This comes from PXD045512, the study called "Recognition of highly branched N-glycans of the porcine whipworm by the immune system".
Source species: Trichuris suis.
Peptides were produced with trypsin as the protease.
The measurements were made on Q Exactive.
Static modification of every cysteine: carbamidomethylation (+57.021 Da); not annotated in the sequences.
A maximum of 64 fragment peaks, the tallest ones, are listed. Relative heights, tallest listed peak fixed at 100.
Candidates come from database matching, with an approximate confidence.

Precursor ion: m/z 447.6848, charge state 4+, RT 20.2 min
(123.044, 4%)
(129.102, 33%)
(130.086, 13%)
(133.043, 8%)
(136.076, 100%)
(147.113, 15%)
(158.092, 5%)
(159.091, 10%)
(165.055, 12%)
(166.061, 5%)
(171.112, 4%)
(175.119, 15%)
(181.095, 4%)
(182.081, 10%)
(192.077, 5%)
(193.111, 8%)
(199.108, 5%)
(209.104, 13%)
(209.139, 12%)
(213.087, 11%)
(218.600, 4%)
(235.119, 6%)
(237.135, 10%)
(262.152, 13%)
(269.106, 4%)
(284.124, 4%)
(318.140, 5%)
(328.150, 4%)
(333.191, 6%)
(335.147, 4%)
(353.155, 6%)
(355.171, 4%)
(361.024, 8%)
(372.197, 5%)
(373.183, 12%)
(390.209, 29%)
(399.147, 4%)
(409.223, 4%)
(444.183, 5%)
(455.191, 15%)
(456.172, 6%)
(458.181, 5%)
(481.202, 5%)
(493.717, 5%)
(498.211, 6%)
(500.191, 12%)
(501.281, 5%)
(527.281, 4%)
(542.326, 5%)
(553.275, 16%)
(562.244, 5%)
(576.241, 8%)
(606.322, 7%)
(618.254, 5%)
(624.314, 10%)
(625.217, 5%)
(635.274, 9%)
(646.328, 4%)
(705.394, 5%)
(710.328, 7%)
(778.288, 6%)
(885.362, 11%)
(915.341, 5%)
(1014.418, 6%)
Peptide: HVEDHCHVHPDADGY
ID confidence: 99%
Molecular formula: C75H102N24O26S; Monoisotopic mass: 1786.7118 Da; Precursor error: -0.9 ppm; Backbone bonds with an ion: 9 of 14; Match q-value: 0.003; Observed mass: 1786.710 Da; Stretches of unproven order: H1-V2, E3-D4, P10-D11, A12-G14
Peak identities:
mz,ion
133.04,Imm-C(cam)
136.08,Imm-Y
182.08,y1
209.14,a2
237.14,b2
284.12,internal PDA
399.15,internal PDAD
455.19,b11^3
456.17,internal PDADG
458.18,b7^2
481.20,b4
576.24,b9^2
618.25,b5
778.29,b6
915.34,b7
1014.42,b8